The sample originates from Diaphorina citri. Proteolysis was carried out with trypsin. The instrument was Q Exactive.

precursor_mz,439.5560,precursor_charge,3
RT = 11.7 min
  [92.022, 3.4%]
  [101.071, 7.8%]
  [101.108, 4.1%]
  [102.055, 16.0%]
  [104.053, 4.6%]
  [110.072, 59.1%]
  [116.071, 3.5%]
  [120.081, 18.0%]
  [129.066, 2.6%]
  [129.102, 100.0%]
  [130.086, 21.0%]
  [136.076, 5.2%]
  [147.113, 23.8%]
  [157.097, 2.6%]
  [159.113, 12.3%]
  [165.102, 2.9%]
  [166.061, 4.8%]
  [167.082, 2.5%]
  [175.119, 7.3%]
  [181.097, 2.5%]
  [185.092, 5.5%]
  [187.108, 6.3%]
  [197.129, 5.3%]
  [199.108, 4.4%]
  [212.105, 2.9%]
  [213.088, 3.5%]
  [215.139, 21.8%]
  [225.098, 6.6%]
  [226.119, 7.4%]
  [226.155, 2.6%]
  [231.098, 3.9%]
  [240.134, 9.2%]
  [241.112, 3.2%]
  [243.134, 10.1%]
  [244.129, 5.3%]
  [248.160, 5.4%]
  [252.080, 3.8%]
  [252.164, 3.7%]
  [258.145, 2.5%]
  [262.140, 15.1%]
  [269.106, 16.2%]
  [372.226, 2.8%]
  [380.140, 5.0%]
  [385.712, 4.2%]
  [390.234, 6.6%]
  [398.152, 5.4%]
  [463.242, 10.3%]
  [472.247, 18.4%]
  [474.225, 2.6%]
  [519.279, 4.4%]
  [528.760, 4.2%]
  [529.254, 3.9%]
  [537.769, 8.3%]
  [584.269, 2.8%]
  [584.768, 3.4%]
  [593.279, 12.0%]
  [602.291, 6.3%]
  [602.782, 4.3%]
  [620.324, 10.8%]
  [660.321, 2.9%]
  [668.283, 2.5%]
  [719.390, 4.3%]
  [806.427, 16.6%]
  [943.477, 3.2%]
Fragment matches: 129.102 -> y1-H2O, 110.072 -> immonium H, 147.113 -> y1, 215.139 -> a2, 130.086 -> y1-NH3, 472.247 -> y8²⁺, 806.427 -> y7, 269.106 -> MH internal, 102.055 -> immonium E, 262.140 -> y2, 593.279 -> y10-H2O²⁺, 620.324 -> y5, 463.242 -> y8-H2O²⁺, 243.134 -> b2, 240.134 -> EK-H2O internal, 537.769 -> y9²⁺, 225.098 -> HS internal, 390.234 -> y3, 187.108 -> y3-NH3²⁺, 602.291 -> y10²⁺, 398.152 -> EMH internal, 244.129 -> y2-H2O, 380.140 -> EMH-H2O internal, 104.053 -> immonium M, 519.279 -> y4, 719.390 -> y6, 528.760 -> y9-H2O²⁺, 101.108 -> immonium K, 231.098 -> TE internal, 529.254 -> y9-NH3²⁺, 213.088 -> TE-H2O internal, 943.477 -> y8, 241.112 -> MH-CO internal, 372.226 -> y3-H2O, 258.145 -> EK internal
Call: LEMHSVTEKDK
P(correct): 0.99
Other candidates: none
Mods: none
Calculated mass: 1315.6442 Da
Precursor error: +1.5 ppm
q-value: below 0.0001
Source protein: LOW QUALITY PROTEIN: twitchin-like (LOC103512392, A0A3Q0IZK0)
Location: 269-279
Organism: Diaphorina citri
Measured neutral mass: 1315.646 Da
Stretches of unproven order: none